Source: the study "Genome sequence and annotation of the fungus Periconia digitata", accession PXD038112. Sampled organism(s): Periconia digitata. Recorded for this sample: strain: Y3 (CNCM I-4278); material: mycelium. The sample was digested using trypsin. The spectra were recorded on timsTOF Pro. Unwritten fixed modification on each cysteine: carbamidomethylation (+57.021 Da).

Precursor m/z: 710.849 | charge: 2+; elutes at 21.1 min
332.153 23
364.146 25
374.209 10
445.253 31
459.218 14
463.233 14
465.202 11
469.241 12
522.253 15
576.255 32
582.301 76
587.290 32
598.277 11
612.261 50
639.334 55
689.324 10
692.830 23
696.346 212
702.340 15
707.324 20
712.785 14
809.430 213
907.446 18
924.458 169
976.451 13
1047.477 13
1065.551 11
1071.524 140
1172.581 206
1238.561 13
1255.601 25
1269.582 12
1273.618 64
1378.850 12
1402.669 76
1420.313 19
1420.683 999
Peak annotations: 332.153 = b3-H2O | 364.146 = int. TFD | 374.209 = y3 | 445.253 = y4 | 582.301 = y5 | 612.261 = b5 | 639.334 = y6 | 696.346 = y7 | 702.340 = precursor-NH3++ | 707.324 = b6-H2O | 809.430 = y8 | 907.446 = y9-NH3 | 924.458 = y9 | 976.451 = b9 | 1047.477 = b10 | 1071.524 = y10 | 1172.581 = y11 | 1255.601 = y12-H2O | 1273.618 = y12 | 1420.683 = precursor
Plausible peptides:
#1 FTTFDLGGHAQAR | 0.99
Theoretical neutral mass: 1419.6895 Da
Intensity explained: 88%
Cleavages seen: 10 of 12
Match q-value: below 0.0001
Protein: Small COPII coat GTPase SAR1 (PDIGIT_LOCUS2613, A0A9W4U484)
Protein's organism: Periconia digitata
Measured neutral mass: 1419.683 Da
Order taken from the database: Q11-R13